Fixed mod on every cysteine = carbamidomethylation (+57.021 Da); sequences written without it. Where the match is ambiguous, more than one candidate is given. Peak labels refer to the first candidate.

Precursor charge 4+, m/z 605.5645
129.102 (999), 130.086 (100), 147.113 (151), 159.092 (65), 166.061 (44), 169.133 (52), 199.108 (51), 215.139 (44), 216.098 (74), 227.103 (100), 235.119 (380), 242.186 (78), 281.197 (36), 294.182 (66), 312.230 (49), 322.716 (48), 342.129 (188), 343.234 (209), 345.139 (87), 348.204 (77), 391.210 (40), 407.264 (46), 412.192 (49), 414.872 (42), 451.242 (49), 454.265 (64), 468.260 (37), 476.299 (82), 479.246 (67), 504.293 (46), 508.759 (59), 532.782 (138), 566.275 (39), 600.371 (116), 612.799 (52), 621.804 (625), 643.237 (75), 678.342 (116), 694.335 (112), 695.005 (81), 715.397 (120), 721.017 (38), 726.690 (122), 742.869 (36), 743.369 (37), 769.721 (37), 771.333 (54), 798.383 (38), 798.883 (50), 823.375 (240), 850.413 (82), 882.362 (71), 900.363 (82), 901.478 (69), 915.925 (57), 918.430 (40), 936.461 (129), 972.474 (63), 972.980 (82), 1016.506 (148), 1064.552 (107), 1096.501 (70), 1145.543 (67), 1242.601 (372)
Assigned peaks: y1-H2O = 129.102 | y1-NH3 = 130.086 | y1 = 147.113 | imm(W) = 159.092 | internal PE-CO = 199.108 | internal SQ = 216.098 | internal PE = 227.103 | internal PH = 235.119 | b2 = 242.186 | internal PED = 342.129 | y3 = 343.234 | internal SQE = 345.139 | internal PHL = 348.204 | y10(3+) = 414.872 | y7(2+) = 451.242 | y4-H2O = 454.265 | b8(2+) = 468.260 | b4 = 476.299 | internal PHLM = 479.246 | y8(2+) = 508.759 | b9(2+) = 532.782 | internal PHLMS = 566.275 | y5 = 600.371 | y10-H2O(2+) = 612.799 | y10(2+) = 621.804 | internal PEDWD = 643.237 | y11(2+) = 678.342 | y17(3+) = 694.335 | y6 = 715.397 | y18(3+) = 726.690 | y12(2+) = 742.869 | y12(2+) isotope = 743.369 | internal PEDWDK = 771.333 | y13-NH3(2+) = 798.383 | y13-NH3(2+) isotope = 798.883 | y14(2+) = 850.413 | y7 = 901.478 | y15(2+) = 915.925 | y16(2+) = 972.474 | y16(2+) isotope = 972.980 | y8 = 1016.506 | b9 = 1064.552 | y9 = 1145.543 | y10 = 1242.601
Assignment: IKPHLMSQELPEDWDKQ(deam)PVK
Confidence in the match: 0.99
PTMs: deamidation on Q17 | Molecular formula: C109H171N27O33S | Calculated monoisotopic mass: 2418.2253 Da | Source protein: Protein disulfide-isomerase (P4HB, P07237) | Neutral mass: 2418.229 Da | Order not shown by the fragments: I1-K2, S7-Q8, K16-Q17, P18-V19

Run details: The sample derives from Homo sapiens. Proteins were digested with trypsin. Peptide fragmentation: HCD.